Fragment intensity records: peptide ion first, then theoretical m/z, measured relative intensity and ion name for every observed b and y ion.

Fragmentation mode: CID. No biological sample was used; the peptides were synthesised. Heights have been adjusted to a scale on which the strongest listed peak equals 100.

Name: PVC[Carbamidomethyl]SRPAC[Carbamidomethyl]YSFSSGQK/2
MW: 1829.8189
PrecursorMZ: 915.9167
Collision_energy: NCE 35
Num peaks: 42
275.171 7 y2
332.193 14 y3
357.159 15 b3
419.225 26 y4
444.191 8 b4
452.214 12 y8++
464.710 5 b8++
506.257 41 y5
532.229 4 y9++
546.242 28 b9++
567.748 4 y10++
589.758 4 b10++
600.292 82 b5
616.274 10 y11++
653.325 24 y6
663.292 7 b11++
694.325 6 y12++
697.345 4 b6
706.808 18 b12++
737.841 10 y13++
740.357 50 y7
750.324 27 b13++
768.382 43 b7
778.835 16 b14++
817.856 47 y14++
842.864 79 b15++
867.390 28 y15++
903.421 24 y8
928.413 10 b8
1063.451 47 y9
1091.476 50 b9
1134.488 3 y10
1178.508 34 b10
1231.541 100 y11
1325.577 67 b11
1387.642 3 y12
1412.609 40 b12
1474.674 10 y13
1499.641 24 b13
1556.662 43 b14
1634.705 7 y14
1684.721 19 b15

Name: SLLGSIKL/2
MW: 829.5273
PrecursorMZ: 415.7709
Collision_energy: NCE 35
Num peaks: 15
132.102 21 y1
201.123 53 b2
260.197 5 y2
314.207 25 b3
315.713 12 y6++
350.224 74 b7++
371.229 9 b4
372.255 7 y7++
373.281 15 y3
458.261 3 b5
460.313 5 y4
517.334 50 y5
571.345 22 b6
630.419 100 y6
699.440 74 b7

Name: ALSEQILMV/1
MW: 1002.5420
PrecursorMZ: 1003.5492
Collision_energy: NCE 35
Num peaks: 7
401.203 2 b4
529.262 6 b5
603.353 2 y5
642.346 29 b6
755.430 66 b7
819.428 1 y7
886.470 100 b8

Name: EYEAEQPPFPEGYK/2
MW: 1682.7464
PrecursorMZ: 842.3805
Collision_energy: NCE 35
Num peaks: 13
422.156 2 b3
493.193 1 b4
593.293 21 y5
622.235 7 b5
696.328 2 y12++
750.294 34 b6
934.467 100 y8
1062.526 11 y9
1091.468 14 b9
1191.568 5 y10
1262.605 5 y11
1317.563 2 b11
1537.648 2 b13

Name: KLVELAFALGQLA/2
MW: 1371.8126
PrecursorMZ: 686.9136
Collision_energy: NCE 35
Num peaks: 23
203.139 3 y2
331.198 1 y3
341.255 4 b3
388.219 7 y4
470.297 5 b4
493.308 3 b9++
501.303 13 y5
521.818 3 b10++
572.340 23 y6
583.381 20 b5
585.848 31 b11++
642.390 100 b12++
654.419 27 b6
719.409 18 y7
790.446 13 y8
801.487 27 b7
872.524 22 b8
903.530 5 y9
985.608 37 b9
1032.572 7 y10
1042.630 6 b10
1131.641 2 y11
1170.688 25 b11

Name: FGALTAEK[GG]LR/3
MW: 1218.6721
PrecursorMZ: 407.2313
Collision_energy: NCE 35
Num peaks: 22
144.605 2 y2++
175.119 22 y1
205.097 38 b2
265.674 22 y3++
276.134 24 b3
288.203 56 y2
330.195 22 y4++
365.714 41 y5++
389.218 19 b4
416.238 39 y6++
466.745 7 b8++
472.780 59 y7++
490.266 16 b5
508.298 58 y8++
523.287 2 b9++
530.341 59 y3
536.809 100 y9++
561.303 14 b6
659.383 36 y4
690.346 5 b7
730.421 14 y5
831.468 9 y6

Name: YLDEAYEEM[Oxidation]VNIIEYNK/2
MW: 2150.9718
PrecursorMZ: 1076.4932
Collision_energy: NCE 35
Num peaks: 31
392.182 7 b3
424.219 32 y3
521.224 6 b4
553.262 70 y4
592.261 13 b5
666.346 60 y5
755.325 17 b6
779.430 23 y6
780.866 6 y12++
816.385 2 y13++
880.906 4 y14++
884.367 21 b7
893.473 100 y7
938.419 7 y15++
992.541 37 y8
994.961 4 y16++
1013.410 18 b8
1139.577 50 y9
1160.445 20 b9
1259.514 47 b10
1268.619 85 y10
1373.557 15 b11
1397.662 90 y11
1486.641 58 b12
1560.725 79 y12
1599.725 63 b13
1631.762 20 y13
1728.767 29 b14
1760.805 4 y14
1875.832 4 y15
1891.831 14 b15

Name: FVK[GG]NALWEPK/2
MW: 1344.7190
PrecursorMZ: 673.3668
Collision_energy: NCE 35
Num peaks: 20
244.166 30 y2
247.144 3 b2
372.208 2 y6++
373.208 14 y3
429.229 2 y7++
487.266 2 b7++
489.282 28 b3
550.298 100 y8++
551.788 2 b8++
559.287 27 y4
600.314 15 b9++
603.325 6 b4
743.409 16 y6
787.446 12 b6
857.452 52 y7
973.525 30 b7
1099.589 29 y8
1102.568 41 b8
1198.658 1 y9
1199.621 1 b9

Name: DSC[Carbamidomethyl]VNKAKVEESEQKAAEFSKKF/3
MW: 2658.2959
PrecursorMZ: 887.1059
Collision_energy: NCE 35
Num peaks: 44
294.181 11 y2
363.097 6 b3
422.276 3 y3
462.165 3 b4
501.755 3 b9++
509.308 6 y4
528.298 1 y9++
576.208 3 b5
592.327 4 y10++
630.798 1 b11++
656.377 13 y5
674.314 3 b12++
700.364 14 y12++
704.303 3 b6
738.835 7 b13++
764.886 13 y13++
775.340 8 b7
785.419 8 y6
802.865 8 b14++
829.407 13 y14++
856.456 30 y7
866.912 30 b15++
878.941 4 y15++
902.431 10 b16++
903.435 7 b8
927.493 21 y8
937.949 17 b17++
942.989 10 y16++
978.507 24 y17++
1002.504 44 b9
1042.555 11 y18++
1055.588 10 y9
1076.005 30 b19++
1099.576 28 y19++
1119.521 37 b20++
1131.546 7 b10
1149.110 18 y20++
1183.647 100 y10
1260.589 10 b11
1312.690 1 y11
1347.621 3 b12
1399.722 1 y12
1476.663 6 b13
1604.722 3 b14

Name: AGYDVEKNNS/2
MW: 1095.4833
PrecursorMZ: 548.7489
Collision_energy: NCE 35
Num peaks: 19
220.093 3 y2
292.129 9 b3
334.136 4 y3
403.188 2 y7++
407.156 29 b4
439.206 8 b8++
462.231 34 y4
484.720 28 y8++
496.228 100 b9++
506.225 66 b5
513.230 7 y9++
591.273 77 y5
635.267 27 b6
690.342 34 y6
763.362 11 b7
805.369 31 y7
877.405 19 b8
968.432 2 y8
991.448 4 b9